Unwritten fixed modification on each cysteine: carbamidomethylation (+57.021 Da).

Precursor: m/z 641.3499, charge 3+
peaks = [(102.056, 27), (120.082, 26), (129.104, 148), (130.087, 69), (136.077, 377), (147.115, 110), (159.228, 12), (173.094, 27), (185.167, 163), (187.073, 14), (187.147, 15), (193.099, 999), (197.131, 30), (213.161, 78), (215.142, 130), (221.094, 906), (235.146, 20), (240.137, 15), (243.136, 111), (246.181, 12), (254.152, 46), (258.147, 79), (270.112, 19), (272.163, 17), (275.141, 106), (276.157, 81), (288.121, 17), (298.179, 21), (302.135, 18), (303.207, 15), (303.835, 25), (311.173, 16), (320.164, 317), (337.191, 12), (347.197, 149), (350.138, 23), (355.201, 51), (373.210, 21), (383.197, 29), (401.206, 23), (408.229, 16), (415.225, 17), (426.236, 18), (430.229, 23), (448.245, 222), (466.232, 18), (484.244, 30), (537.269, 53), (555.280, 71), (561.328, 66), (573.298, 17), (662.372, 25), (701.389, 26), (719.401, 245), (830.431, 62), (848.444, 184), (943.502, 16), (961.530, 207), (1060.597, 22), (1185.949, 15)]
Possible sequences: no peptide assigned
Neutral mass: 1921.028 Da

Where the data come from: Source organism: Borreliella burgdorferi. Sample conditions: strain: B31; time: stationary phase; method: Q Exactive.